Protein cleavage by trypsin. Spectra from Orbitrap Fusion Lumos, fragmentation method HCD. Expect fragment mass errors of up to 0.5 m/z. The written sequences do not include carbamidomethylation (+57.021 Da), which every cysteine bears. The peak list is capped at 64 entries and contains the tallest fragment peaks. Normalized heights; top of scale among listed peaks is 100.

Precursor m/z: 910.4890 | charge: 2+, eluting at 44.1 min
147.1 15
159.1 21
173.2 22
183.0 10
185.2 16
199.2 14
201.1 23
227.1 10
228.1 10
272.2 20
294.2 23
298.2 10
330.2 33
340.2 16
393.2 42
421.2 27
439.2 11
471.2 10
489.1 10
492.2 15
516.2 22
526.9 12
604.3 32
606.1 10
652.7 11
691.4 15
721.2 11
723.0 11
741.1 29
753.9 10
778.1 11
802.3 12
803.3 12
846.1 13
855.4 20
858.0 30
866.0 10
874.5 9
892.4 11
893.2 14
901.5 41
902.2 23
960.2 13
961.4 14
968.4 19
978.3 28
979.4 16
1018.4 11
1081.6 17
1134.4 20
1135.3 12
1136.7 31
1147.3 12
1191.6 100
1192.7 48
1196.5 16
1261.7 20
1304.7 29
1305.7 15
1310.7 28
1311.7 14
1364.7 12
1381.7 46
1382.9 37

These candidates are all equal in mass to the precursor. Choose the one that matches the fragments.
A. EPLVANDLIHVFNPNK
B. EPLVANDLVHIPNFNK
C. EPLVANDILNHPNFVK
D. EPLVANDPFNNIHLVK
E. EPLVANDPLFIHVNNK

It is C, EPLVANDILNHPNFVK. Series b and y, matched ions: 13 for A, 12 for B, 15 for C, 12 for D and 12 for E.

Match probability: 0.99
Marked peaks: 147.1 = y1 | 199.2 = a2 | 227.1 = b2 | 228.1 = y2-H2O | 340.2 = b3 | 393.2 = y3 | 421.2 = b4-H2O | 439.2 = b4 | 489.1 = y4-H2O | 492.2 = b5-H2O | 604.3 = y5 | 691.4 = y12++ | 721.2 = b7-H2O | 741.1 = y13++ | 846.1 = y15++ | 855.4 = y7 | 901.5 = parent-H2O++ | 968.4 = y8 | 1081.6 = y9 | 1196.5 = y10 | 1310.7 = y11 | 1311.7 = y11 isotope | 1364.7 = y12-NH3 | 1381.7 = y12 | 1382.9 = y12 isotope